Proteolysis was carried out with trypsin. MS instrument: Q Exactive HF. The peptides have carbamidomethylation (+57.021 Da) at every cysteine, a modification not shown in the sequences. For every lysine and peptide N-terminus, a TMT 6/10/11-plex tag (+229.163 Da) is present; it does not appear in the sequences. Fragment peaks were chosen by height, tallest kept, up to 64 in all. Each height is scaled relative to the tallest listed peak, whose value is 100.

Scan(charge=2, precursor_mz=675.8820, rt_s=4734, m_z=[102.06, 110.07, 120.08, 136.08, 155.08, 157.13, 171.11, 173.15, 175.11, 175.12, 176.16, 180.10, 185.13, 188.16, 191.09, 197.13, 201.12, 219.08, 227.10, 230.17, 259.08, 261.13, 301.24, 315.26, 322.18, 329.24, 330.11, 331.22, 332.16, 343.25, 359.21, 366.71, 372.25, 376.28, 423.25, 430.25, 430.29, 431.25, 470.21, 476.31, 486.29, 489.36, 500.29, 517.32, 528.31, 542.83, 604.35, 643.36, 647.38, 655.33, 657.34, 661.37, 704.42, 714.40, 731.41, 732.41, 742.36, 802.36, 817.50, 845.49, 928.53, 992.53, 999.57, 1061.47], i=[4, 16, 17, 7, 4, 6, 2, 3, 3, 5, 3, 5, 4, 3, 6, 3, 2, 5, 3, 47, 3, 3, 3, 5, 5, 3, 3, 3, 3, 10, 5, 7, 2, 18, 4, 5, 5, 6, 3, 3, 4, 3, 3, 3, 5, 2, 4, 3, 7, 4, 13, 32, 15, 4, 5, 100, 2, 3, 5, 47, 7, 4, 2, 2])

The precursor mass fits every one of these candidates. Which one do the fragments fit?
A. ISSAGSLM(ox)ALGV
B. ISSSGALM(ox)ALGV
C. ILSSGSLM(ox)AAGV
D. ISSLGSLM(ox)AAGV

B
Ion matches (b and y): 7 for A, 9 for B, 2 for C and 4 for D.

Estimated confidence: firm, 99%
Peak labels: 175.11: y2 | 343.25: b1 | 430.29: b2 | 517.32: b3 | 604.35: b4 | 661.37: b5 | 732.41: b6 | 845.49: b7 | 992.53: b8 | 643.36: b5-H2O | 714.40: b6-H2O | 928.53: b8-CH4SO | 999.57: b9-CH4SO | 315.26: a1 | 704.42: a6 | 817.50: a7 | 157.13: internal AL-CO | 171.11: internal LG | 185.13: internal AL | 191.09: internal M(ox)A-CO | 219.08: internal M(ox)A | 261.13: internal LM(ox) | 332.16: internal ALM(ox) | 230.17: whole tag